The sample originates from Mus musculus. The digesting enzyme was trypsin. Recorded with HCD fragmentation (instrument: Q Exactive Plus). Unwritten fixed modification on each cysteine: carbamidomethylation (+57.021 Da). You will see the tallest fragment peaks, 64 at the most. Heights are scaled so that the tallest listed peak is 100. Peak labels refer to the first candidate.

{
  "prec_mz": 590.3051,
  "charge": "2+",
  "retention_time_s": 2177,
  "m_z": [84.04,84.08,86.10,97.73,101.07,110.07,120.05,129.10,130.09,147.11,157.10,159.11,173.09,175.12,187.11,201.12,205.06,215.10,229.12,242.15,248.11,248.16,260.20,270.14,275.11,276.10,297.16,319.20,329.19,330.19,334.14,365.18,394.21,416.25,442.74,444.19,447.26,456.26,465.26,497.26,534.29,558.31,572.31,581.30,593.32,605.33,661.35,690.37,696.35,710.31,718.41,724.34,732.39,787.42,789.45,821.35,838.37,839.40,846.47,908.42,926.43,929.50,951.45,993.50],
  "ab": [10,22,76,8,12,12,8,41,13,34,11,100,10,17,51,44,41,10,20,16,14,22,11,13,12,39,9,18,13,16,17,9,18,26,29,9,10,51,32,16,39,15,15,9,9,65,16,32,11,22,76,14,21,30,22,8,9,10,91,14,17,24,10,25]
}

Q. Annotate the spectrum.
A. y1 +K (147.11); y2 +T (248.16); y3 +A (319.20); y4 +Q (447.26); y5 +S (534.29); y6 +A (605.33); y7 +L (718.41); y8 +A (789.45); y9 +G (846.47); y10 +M[Oxidation] (993.50); y10 2+ (497.26); b2 +SV (187.11); b3 +M[Oxidation] (334.14); y1-H2O (129.10); y1-NH3 (130.09); y10-CH4SO (929.50); y10-CH4SO 2+ (465.26); b3-CH4SO (270.14); b5-H2O (444.19); a2 (159.11); parent-CH4SO 2+ (558.31); parent-H2O 2+ (581.30); int AT (173.09); int M[Oxidation]G (205.06); int GAL (242.15); int M[Oxidation]GA (276.10); imm(Q-NH3) (84.04); imm(K-NH3) (84.08); imm(L/I) (86.10); imm(Q) (101.07)

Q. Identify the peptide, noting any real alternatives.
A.
1. SVM[Oxidation]GALASQATK - 99%

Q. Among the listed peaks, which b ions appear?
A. b2 and b3.

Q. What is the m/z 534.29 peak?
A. m/z 534.29 = y5; the last 5 residues (SQATK), charge 1+.

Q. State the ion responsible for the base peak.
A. The peak at m/z 159.11 is the ion a2, which here means the first 2 residues (SV), charge 1+, minus CO.

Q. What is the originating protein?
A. 26S proteasome non-ATPase regulatory subunit 4 (Psmd4, O35226), residues 353 to 364.